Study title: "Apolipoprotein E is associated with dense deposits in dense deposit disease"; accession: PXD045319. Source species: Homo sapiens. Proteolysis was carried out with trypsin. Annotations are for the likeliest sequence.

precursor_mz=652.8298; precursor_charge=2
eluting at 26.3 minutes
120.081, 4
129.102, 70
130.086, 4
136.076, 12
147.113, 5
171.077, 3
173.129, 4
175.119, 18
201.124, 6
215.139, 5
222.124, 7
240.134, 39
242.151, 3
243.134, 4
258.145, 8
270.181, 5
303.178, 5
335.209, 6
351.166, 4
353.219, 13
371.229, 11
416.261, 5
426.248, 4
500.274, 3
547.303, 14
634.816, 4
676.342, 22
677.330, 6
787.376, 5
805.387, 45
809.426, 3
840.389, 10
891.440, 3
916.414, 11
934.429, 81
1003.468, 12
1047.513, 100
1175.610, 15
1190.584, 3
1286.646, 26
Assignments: 175.119 y1 +R, 303.178 y2 +Q, 416.261 y3 +L, 547.303 y4 +M, 676.342 y5 +E, 805.387 y6 +E, 934.429 y7 +Q[+0.9840], 1047.513 y8 +L, 1175.610 y9 +K, 258.145 b2 +EK, 371.229 b3 +L, 500.274 b4 +Q[+0.9840], 787.376 y6-H2O, 916.414 y7-H2O, 240.134 b2-H2O, 353.219 b3-H2O, 215.139 internal-LQ[+0.9840]-CO, 242.151 internal-LQ, 243.134 internal-LQ[+0.9840]
Peptide call: EKLQ[+0.9840]EEMLQR
How sure: 99%
Modifications: deamidation on Q4
Precursor error: +0.6 ppm
Matched intensity: 67%
Backbone bonds with an ion: 9 of 9
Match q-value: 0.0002
Neutral mass: 1303.645 Da
Residues whose order the peaks leave open: none